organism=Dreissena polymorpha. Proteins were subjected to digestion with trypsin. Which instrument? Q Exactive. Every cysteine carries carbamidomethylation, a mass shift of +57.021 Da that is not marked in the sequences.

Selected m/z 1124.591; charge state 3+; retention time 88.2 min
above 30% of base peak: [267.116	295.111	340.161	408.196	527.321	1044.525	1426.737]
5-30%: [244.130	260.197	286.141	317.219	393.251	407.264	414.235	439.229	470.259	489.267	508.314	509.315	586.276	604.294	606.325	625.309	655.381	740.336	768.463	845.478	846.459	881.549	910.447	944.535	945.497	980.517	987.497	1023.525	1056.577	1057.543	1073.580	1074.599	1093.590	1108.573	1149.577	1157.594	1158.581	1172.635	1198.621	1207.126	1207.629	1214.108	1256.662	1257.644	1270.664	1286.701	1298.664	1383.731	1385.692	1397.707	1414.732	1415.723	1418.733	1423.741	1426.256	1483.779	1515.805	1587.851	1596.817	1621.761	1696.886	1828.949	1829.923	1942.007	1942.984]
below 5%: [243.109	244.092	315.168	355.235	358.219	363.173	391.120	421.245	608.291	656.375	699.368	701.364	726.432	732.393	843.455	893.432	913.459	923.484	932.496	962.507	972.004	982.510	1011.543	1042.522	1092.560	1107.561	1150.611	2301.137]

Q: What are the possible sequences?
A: YMLLPNQVWDGIINQATQNVEVLKDGDAVK
Chance of being right: 90%
Alternative assignments: none in contention

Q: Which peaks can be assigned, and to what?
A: y3 at 317.219 | y5 at 489.267 | y6 at 604.294 | y7 at 732.393 | y8 at 845.478 | y9 at 944.535 | y10 at 1073.580 | y11 at 1172.635 | y12 at 1286.701 | y13 at 1414.732 | y14 at 1515.805 | y17 at 1828.949 | y18 at 1942.007 | y20^2 at 1056.577 | y22^2 at 1207.126 | y23^2 at 1256.662 | y26^2 at 1426.256 | b2 at 295.111 | b3 at 408.196 | y4-18 at 414.235 | y6-18 at 586.276 | y13-17 at 1397.707 | y13-17^2 at 699.368 | y16-18 at 1696.886 | y18-18^2 at 962.507 | y22-17^2 at 1198.621 | a2 at 267.116 | internal GDA at 244.092 | internal DGI at 286.141 | internal PNQ at 340.161 | internal MLL at 358.219 | internal PNQV at 439.229 | internal PNQVW at 625.309 | internal PNQVWD at 740.336

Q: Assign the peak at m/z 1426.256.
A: m/z 1426.256 is labelled y26^2, which refers to the last 26 residues (PNQVWDGIINQATQNVEVLKDGDAVK), charge 2+.

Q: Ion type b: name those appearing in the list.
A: b2 and b3.

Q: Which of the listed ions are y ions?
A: y3, y5, y6, y7, y8, y9, y10, y11, y12, y13, y14, y17, y18, y20, y22, y23 and y26.